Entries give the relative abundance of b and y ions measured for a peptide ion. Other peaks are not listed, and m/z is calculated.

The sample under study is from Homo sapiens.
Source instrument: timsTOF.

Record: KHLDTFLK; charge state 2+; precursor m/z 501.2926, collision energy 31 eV
266.161  100 [b2]
379.245  34 [b3]
508.313  54 [y4]
595.320  61 [b5]
623.340  59 [y5]
736.424  44 [y6]
742.388  74 [b6]
855.472  57 [b7]
873.483  81 [y7]

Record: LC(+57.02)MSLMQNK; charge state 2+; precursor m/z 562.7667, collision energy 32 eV
261.156  15 [y2]
274.122  28 [b2]
389.214  36 [y3]
405.162  17 [b3]
492.194  27 [b4]
520.255  40 [y4]
605.279  11 [b5]
633.339  11 [y5]
720.371  58 [y6]
851.411  100 [y7]
864.378  11 [b7]
978.421  15 [b8]
1011.442  15 [y8]

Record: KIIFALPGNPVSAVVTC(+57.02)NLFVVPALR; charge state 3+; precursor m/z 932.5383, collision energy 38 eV
456.293  47 [y4]
526.319  41 [b10++]
555.361  7 [y5]
573.376  51 [b5]
575.853  44 [b11++]
594.832  65 [y10++]
645.355  57 [y11++]
654.430  87 [y6]
654.887  86 [b13++]
686.460  51 [b6]
704.422  74 [b14++]
801.498  100 [y7]
804.480  71 [b16++]
941.516  38 [b18++]
998.058  64 [b19++]
1028.625  41 [y9]
1112.120  54 [y21++]
1150.698  37 [b11]
1170.661  33 [b22++]
1188.656  36 [y10]
1388.772  6 [y12]
1506.904  44 [b15]

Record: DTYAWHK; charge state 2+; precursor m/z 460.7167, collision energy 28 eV
284.172  55 [y2]
380.145  59 [b3]
451.182  59 [b4]
470.251  63 [y3]
541.288  32 [y4]
704.352  100 [y5]
774.321  35 [b6]

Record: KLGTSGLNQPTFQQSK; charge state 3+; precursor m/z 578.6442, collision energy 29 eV
362.203  36 [y3]
386.222  49 [b8++]
418.219  100 [y7++]
450.251  67 [b9++]
487.287  6 [b5]
490.262  29 [y4]
544.309  13 [b6]
637.330  32 [y5]
657.393  43 [b7]
738.378  24 [y6]
771.436  52 [b8]
835.431  73 [y7]
899.495  26 [b9]
1077.532  25 [y9]

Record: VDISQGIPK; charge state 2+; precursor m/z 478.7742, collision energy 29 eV
215.103  49 [b2]
328.187  49 [b3]
414.271  100 [y4]
542.330  58 [y5]
629.362  78 [y6]
857.473  35 [y8]

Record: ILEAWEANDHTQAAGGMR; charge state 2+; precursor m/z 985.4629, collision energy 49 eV
427.255  33 [b4]
562.277  88 [y6]
690.335  85 [y7]
742.377  100 [b6]
791.383  100 [y8]
928.442  38 [y9]
1179.543  61 [b10]
1228.549  65 [y12]
1543.671  67 [y14]

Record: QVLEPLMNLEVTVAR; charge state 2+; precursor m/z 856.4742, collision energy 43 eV
228.134  59 [b2]
341.218  93 [b3]
345.224  60 [y3]
446.272  20 [y4]
470.261  67 [b4]
567.314  30 [b5]
674.383  50 [y6]
787.467  48 [y7]
901.510  100 [y8]
1032.551  33 [y9]
1242.688  41 [y11]
1371.730  40 [y12]
1484.814  17 [y13]

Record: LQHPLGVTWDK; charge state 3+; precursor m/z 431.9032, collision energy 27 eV
262.140  73 [y2]
379.209  100 [b3]
448.219  88 [y3]
458.250  89 [y8++]
476.262  74 [b4]
549.267  85 [y4]
646.367  58 [b6]
705.357  89 [y6]
745.436  68 [b7]
818.441  44 [y7]
915.493  100 [y8]

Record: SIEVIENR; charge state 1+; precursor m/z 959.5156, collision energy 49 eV
289.162  100 [y2]
330.166  54 [b3]
630.357  28 [y5]
671.361  47 [b6]
759.400  46 [y6]

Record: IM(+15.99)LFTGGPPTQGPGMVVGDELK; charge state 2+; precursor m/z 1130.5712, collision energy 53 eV
261.127  46 [b2]
389.239  43 [y3]
561.288  70 [y5]
679.348  47 [b6]
736.370  40 [b7]
759.425  80 [y7]
833.423  48 [b8]
1101.561  64 [y11]
1159.582  48 [b11]
1216.603  51 [b12]
1699.855  100 [b17]